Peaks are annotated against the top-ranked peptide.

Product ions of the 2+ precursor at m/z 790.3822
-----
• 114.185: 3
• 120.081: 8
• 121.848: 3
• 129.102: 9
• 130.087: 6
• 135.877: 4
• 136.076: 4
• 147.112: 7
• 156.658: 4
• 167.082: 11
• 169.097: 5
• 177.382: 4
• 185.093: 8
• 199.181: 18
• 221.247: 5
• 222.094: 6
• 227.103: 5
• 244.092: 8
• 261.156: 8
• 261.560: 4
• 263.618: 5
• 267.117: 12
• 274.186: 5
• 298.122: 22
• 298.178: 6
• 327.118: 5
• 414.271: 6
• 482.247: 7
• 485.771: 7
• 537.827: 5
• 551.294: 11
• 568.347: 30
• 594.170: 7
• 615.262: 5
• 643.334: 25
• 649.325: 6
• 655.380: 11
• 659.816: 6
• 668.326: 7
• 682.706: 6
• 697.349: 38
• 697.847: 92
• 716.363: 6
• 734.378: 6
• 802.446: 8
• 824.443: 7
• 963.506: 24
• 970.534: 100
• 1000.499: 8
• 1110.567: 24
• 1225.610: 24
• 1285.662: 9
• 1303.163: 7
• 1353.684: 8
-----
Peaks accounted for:
  147.112 y1 +K
  414.271 y4 +PGI
  568.347 y6 +PG
  655.380 y7 +S
  802.446 y8 +F
  970.534 y10 +PA
  485.771 y10²⁺
  551.294 y11²⁺ +M
  1285.662 y13 +PS
  643.334 y13²⁺
  129.102 y1-H2O
  130.087 y1-NH3
  267.117 a2
  120.081 Imm-F
  136.076 Imm-Y
Ranking:
- MYPSMPAFSPGPGIK | highly likely, 90%
Mods: none | Calculated monoisotopic mass: 1578.7575 Da | Precursor error: -4.8 ppm | Matched intensity: 37% | Cleavages seen: 8 of 14 | Protein match: Sterol regulatory element-binding protein 1 (SREBF1, P36956) | Position in protein: 109-123 | Taxon: Homo sapiens | Measured neutral mass: 1578.750 Da

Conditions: The sample was sourced from Homo sapiens. The peptides result from digestion with trypsin. MS/MS fragmentation: HCD.